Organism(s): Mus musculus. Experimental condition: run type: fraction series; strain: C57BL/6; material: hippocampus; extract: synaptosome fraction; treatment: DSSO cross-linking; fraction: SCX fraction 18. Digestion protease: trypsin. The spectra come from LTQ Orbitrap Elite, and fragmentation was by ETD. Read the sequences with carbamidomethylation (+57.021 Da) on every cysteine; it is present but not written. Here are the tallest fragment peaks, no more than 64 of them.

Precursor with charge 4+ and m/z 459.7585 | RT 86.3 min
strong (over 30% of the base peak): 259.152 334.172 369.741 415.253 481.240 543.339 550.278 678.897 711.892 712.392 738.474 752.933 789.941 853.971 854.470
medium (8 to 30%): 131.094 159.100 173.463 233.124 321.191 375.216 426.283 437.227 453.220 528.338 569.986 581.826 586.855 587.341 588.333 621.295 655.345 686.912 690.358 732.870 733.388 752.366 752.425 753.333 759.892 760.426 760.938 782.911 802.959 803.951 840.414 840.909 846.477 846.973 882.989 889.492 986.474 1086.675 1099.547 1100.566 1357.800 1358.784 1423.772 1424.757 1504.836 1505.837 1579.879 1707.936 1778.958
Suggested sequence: GASTFSPSHPLLPLRQK, 99%
Calculated monoisotopic mass: 1835.0054 Da; Precursor mass error: -0.3 ppm; Matched intensity: 70%; Backbone bonds with an ion: 13 of 16; Protein: Calmodulin-regulated spectrin-associated protein 1 (Camsap1, A2AHC3); Position in protein: 410-426; Order taken from the database: S6-P7, H9-P10, L12-P13
Peak assignments: 131.094 (z1) | 233.124 (c3) | 259.152 (z2) | 334.172 (c4) | 369.741 (z6(2+)) | 415.253 (z3) | 426.283 (z7(2+)) | 481.240 (c5) | 528.338 (z4) | 543.339 (z9(2+)) | 550.278 (c11(2+)) | 586.855 (z10(2+)) | 588.333 (z16(3+)) | 655.345 (c13(2+)) | 678.897 (z12(2+)) | 711.892 (c14(2+)) | 712.392 (c14(2+) 13C) | 738.474 (z6) | 752.425 (z13(2+)) | 752.933 (z13(2+) 13C) | 789.941 (c15(2+)) | 802.959 (z14(2+)) | 846.477 (z15(2+)) | 846.973 (z15(2+) 13C) | 853.971 (c16(2+)) | 854.470 (c16(2+) 13C) | 986.474 (c10) | 1086.675 (z9+H) | 1099.547 (c11) | 1357.800 (z12+H)